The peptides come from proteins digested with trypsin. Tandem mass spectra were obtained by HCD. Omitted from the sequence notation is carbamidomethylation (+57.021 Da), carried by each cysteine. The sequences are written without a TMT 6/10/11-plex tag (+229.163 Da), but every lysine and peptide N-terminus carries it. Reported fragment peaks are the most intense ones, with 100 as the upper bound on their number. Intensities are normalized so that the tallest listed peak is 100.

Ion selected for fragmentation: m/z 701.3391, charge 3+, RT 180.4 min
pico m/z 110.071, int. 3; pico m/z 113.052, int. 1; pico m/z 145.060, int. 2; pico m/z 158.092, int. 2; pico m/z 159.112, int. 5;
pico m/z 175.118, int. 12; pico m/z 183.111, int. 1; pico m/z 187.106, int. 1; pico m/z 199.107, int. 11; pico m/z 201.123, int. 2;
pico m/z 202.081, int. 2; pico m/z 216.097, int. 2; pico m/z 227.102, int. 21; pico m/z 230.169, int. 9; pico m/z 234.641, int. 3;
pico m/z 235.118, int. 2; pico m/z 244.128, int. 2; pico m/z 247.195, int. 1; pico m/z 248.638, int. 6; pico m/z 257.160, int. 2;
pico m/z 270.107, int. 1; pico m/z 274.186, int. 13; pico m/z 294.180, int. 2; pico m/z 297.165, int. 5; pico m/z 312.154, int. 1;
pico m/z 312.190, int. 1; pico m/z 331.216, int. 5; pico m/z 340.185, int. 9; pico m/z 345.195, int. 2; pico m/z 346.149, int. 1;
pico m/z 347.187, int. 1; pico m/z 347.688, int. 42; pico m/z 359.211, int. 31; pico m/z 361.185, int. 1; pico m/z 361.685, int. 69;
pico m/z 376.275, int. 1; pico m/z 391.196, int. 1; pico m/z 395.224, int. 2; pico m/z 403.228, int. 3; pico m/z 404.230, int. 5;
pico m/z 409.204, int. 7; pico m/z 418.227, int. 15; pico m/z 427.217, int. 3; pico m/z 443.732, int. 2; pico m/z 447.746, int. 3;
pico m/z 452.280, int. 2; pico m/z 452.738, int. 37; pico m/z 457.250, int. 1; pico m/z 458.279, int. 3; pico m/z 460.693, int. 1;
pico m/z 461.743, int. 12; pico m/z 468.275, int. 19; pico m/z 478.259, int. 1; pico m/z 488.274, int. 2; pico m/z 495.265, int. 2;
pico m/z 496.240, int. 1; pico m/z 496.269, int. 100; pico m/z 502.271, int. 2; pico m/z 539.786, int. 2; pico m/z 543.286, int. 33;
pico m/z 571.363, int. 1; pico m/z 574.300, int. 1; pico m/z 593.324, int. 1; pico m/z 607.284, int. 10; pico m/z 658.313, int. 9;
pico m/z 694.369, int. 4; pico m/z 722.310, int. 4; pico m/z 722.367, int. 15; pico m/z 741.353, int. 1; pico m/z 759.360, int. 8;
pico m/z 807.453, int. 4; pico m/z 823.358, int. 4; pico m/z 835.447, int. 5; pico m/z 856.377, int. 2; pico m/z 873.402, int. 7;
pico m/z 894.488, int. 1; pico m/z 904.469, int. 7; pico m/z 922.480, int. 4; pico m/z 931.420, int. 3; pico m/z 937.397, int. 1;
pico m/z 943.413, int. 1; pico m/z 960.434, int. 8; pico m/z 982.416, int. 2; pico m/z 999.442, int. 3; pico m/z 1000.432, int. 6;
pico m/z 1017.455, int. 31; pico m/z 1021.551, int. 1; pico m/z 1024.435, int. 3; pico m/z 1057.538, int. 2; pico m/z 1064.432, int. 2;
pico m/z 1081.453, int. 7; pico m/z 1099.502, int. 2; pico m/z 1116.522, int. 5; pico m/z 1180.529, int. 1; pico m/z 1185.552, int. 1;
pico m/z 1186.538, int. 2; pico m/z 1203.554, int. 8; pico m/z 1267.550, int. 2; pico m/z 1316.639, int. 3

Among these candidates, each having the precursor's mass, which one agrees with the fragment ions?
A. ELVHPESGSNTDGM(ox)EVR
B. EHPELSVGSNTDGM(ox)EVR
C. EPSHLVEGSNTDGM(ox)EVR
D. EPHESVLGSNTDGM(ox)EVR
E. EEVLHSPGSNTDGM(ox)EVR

Final answer: B, EHPELSVGSNTDGM(ox)EVR. Matched b and y fragment ions: 13 for A, 24 for B, 12 for C, 16 for D and 12 for E.

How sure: 0.99
Matched peaks: 496.269 is b2, 361.685 is b4(2+), 452.738 is b6-H2O(2+), 543.286 is y5-CH4SO, 1017.455 is y10-CH4SO, 359.211 is b1, 227.102 is internal-PE, 468.275 is a2, 418.227 is b5(2+), 722.367 is b4, 274.186 is y2, 461.743 is b6(2+), 175.118 is y1, 199.107 is internal-PE-CO, 607.284 is y5, 658.313 is y6-CH4SO, 340.185 is internal-PEL, 230.169 is whole tag, 960.434 is y9-CH4SO, 1203.554 is y12-CH4SO, 759.360 is y7-CH4SO, 1081.453 is y10, 873.402 is y8-CH4SO, 904.469 is b6-H2O, 248.638 is b2(2+), 1116.522 is y11-CH4SO, 297.165 is b3(2+), 835.447 is b5, 159.112 is internal-SV-CO, 331.216 is a1, 722.310 is y6, 694.369 is a4, 922.480 is b6, 823.358 is y7, 807.453 is a5, 427.217 is internal-PELS, 403.228 is y3, 1316.639 is y13-CH4SO, 110.071 is imm. H, 1024.435 is y9, 201.123 is internal-LS, 1064.432 is y10-NH3, 502.271 is b7-H2O(2+), 539.786 is b8(2+), 145.060 is internal-GS, 257.160 is y2-NH3, 202.081 is internal-SN, 216.097 is internal-NT, 1267.550 is y12, 158.092 is y1-NH3, 244.128 is internal-SVG, 235.118 is internal-HP, 937.397 is y8, 574.300 is b9-H2O(2+), 593.324 is b3, 894.488 is a6, 1180.529 is y11, 187.106 is internal-SV, 1021.551 is b7, 460.693 is y8-NH3(2+), 478.259 is b2-H2O, 183.111 is internal-LS-H2O